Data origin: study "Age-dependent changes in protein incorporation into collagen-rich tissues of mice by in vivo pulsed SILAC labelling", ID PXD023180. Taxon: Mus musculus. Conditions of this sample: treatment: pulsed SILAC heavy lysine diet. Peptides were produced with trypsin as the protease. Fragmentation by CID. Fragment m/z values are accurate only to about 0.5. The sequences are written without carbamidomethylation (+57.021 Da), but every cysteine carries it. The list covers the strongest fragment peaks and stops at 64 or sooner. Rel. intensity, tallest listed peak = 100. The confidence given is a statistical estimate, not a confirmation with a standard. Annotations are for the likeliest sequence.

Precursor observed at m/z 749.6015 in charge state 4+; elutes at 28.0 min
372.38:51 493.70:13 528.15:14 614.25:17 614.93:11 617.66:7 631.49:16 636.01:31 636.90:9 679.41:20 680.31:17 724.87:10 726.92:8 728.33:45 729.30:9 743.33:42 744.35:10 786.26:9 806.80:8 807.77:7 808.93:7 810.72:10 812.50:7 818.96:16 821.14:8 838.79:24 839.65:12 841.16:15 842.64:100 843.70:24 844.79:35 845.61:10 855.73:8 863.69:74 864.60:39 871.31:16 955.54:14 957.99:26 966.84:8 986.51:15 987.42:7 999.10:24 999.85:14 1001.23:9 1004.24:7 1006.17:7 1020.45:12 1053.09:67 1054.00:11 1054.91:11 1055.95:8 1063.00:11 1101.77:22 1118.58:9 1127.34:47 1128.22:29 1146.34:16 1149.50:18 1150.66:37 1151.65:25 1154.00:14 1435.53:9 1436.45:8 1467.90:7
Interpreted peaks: 372.38 y7^2+, 636.01 y13^2+, 728.33 b23^3+, 743.33 y7, 744.35 y7 M+1, 806.80 b17^2+, 842.64 y17^2+, 863.69 b18^2+, 871.31 y9, 1006.17 b21^2+, 1020.45 y21^2+, 1063.00 b22^2+, 1127.34 b12 or b24^2+
Best hit: NGEKGETGAP[+15.9949]GLKGENGLP[+15.9949]GDNGAP[+15.9949]GPM[+15.9949]GPR
Certainty: less likely, 15%
Other candidates: NGEKGETGAP[+15.9949]GLKGENGLP[+15.9949]GDNGAP[+15.9949]GP[+15.9949]MGPR - less likely, 10%; NGEKGETGAP[+15.9949]GLKGENGLP[+15.9949]GDNGAP[+15.9949]GPMGP[+15.9949]R - less likely, 10%
Neutral mass: 2994.377 Da